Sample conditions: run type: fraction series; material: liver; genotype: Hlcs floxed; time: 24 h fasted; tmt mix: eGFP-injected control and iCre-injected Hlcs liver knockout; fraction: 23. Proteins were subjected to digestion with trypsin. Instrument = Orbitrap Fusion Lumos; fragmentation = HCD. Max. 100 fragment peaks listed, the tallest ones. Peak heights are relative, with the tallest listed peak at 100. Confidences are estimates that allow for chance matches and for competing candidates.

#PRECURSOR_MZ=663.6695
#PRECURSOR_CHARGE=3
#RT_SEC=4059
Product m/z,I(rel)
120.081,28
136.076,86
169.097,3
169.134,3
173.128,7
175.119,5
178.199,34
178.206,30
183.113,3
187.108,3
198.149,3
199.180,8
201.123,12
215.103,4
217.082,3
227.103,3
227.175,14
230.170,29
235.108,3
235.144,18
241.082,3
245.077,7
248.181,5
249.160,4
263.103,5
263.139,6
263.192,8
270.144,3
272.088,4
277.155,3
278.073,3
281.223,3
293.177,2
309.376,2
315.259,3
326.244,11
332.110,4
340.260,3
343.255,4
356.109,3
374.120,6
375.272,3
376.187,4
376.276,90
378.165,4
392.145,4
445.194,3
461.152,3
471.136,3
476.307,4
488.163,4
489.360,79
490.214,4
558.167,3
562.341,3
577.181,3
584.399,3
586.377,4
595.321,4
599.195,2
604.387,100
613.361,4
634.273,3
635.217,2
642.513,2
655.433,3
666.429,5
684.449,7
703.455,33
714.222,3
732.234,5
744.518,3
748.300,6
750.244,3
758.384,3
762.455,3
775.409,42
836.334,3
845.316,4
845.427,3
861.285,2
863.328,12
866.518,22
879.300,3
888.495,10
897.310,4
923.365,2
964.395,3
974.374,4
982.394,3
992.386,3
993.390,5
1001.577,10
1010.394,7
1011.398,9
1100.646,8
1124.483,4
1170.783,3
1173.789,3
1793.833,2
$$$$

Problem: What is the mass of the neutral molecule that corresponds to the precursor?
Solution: That works out to 1987.987 Da: (m/z − 1.00728) × 3.

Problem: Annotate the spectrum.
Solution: y1 +K[TMT6plex] = 376.276; y2 +I = 489.360; y3 +D = 604.387; y4 +V = 703.455; y5 +Y = 866.518; b2 +LS = 201.123; b5 +SSD = 490.214; b7 +EE = 748.300; b8 +D = 863.328; b9 +F = 1010.394; y3-H2O = 586.377; b2-H2O = 183.113; b3-H2O = 270.144; b8-H2O = 845.316; b9-H2O = 992.386; a2 = 173.128; a9 = 982.394; internal-VD-CO = 187.108; internal-VD = 215.103; internal-DE-CO = 217.082; internal-DF-CO = 235.108; internal-YV-CO = 235.144; internal-DE = 245.077; internal-LY-CO = 249.160; internal-DF = 263.103; internal-YV = 263.139; internal-LY = 277.155; internal-SDE = 332.110; internal-DEE-H2O = 356.109; internal-DEE = 374.120; internal-DFL = 376.187; internal-YVD = 378.165; internal-EDF = 392.145; internal-SDEE = 461.152; imm. F = 120.081; imm. Y = 136.076; tag ion = 230.170; b9 13C = 1011.398

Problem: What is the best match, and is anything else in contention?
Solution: LSSSDEEDFLYVDIK[TMT6plex]
Chance of being right: 0.99
Next best: n/a

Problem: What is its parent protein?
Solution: Murinoglobulin-1 (Mug1, P28665), residues 94 to 108.